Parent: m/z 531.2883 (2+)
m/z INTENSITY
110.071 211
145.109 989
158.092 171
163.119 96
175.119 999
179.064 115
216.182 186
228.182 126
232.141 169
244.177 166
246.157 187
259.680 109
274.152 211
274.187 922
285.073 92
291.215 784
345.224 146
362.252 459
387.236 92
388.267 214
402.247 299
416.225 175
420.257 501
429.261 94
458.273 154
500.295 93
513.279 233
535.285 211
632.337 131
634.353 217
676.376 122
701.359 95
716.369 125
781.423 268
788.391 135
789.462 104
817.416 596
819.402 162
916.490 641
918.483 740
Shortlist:
1. (+144.10)-VAQETDVR	90%
Theoretical neutral mass: 1060.5635 Da | Explained intensity: 31% | Bond coverage: 3 of 7 | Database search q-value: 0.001 | From protein: DNA repair protein RAD50 (Rad50, P70388) | Position in protein: 72-79 | Neutral mass: 1060.562 Da
Annotation: whole tag = 145.11, y1-NH3 = 158.09, y1 = 175.12, a1 = 216.18, b1 = 244.18, y2 = 274.19, b6 = 788.39

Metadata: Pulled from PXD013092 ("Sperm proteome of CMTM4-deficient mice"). Sample: Mus musculus. Sample details: material: sperm; itraq mix: Cmtm4 knockout and wild type. Protease: trypsin. The instrument used was Q Exactive.